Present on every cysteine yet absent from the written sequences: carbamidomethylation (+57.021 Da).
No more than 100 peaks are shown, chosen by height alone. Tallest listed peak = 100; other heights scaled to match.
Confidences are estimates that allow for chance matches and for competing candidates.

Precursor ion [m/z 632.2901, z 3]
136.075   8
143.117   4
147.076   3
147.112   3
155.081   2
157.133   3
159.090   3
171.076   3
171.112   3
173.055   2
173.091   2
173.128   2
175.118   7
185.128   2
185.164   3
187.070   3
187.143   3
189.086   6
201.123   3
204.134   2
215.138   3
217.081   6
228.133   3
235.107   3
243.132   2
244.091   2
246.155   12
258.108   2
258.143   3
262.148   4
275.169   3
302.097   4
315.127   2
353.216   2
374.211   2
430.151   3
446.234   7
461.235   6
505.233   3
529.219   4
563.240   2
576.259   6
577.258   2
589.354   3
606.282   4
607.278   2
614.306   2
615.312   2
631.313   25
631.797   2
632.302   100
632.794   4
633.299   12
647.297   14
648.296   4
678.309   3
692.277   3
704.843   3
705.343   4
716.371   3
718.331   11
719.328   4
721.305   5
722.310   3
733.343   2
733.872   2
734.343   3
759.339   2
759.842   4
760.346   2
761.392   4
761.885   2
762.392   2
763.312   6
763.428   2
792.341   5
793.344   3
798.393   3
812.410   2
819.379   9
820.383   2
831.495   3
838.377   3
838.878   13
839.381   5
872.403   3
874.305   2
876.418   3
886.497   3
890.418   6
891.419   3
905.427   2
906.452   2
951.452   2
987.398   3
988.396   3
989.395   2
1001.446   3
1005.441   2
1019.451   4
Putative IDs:
1. DGEQVYAIEATAADGEQK, probability 99%
Mods: none | Chemical formula: C79H123N21O33 | Calculated mass: 1893.8592 Da | Matched intensity: 27% | Backbone bonds with an ion: 15 of 17 | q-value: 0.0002 | Order not shown by the fragments: D1-G2, G15-E16
Explained peaks:
- y1, 147.112
- y2, 275.169
- y4, 461.235
- y5, 576.259
- y6, 647.297
- y7, 718.331
- y8, 819.379
- y9, 890.418
- y10, 1019.451
- y14++, 733.343
- b2, 173.055
- b3, 302.097
- b4, 430.151
- b5, 529.219
- b6, 692.277
- b7, 763.312
- b8, 876.418
- b9, 1005.441
- y2-NH3, 258.143
- y9-H2O, 872.403
- y10-H2O, 1001.446
- internal ADG, 244.091
- internal AAD, 258.108
- internal GEQ, 315.127
- immonium Y, 136.075
- y5 isotope, 577.258
- y6 isotope, 648.296
- y7 isotope, 719.328
- y8 isotope, 820.383
- y9 isotope, 891.419

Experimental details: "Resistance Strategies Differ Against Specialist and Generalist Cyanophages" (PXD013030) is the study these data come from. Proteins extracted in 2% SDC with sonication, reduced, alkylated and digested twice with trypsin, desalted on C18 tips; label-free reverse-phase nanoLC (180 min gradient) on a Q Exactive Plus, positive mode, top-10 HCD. Recorded for this sample: organism: Synechococcus; treatment: cyanophage infection. Proteolytic enzyme: trypsin. For these spectra the fragmentation method was HCD.